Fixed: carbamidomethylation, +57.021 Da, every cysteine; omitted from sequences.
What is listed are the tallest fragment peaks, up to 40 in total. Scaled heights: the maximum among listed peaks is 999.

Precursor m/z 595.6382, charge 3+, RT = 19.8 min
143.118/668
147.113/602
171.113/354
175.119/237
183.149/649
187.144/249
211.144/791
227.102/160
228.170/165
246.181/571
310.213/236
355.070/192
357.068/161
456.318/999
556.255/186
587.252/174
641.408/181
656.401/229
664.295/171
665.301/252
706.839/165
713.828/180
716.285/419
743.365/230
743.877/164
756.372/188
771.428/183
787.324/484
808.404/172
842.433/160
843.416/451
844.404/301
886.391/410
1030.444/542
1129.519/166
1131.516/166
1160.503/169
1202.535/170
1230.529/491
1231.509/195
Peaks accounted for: y1 147.11 | y2 246.18 | y4 456.32 | y6 656.40 | y7 771.43 | y15++ 843.42 | b2 171.11 | b8 886.39 | b10 1129.52 | b12++ 665.30 | b13++ 713.83 | y2-H2O 228.17 | b10-H2O++ 556.26 | a2 143.12 | int(PL-CO) 183.15 | int(PL) 211.14 | int(EP) 227.10 | int(PLV) 310.21
Potential peptides:
* VAEGREEDKDAEPLVK (almost certain)
Modifications: none
Elemental formula: C75H125N21O29
Calculated monoisotopic mass: 1783.8952 Da
Precursor mass error: -1.4 ppm
Intensity explained: 57%
Backbone bonds with an ion: 9 of 15
Protein match: Calpain-B (MMYC01_203243, A0A175W759)

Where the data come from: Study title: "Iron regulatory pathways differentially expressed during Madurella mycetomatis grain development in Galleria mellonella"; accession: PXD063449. Source species: Madurella mycetomatis. Experimental condition: strain: MM55; material: mycelia; treatment: iron limitation; time: 7 days; medium: iron-deplete yeast nitrogen base with glucose and glutamine, pH 6.5; extract: SDS lysate, FASP tryptic digest. The digest was prepared with trypsin. Run on Q Exactive, fragmented with HCD.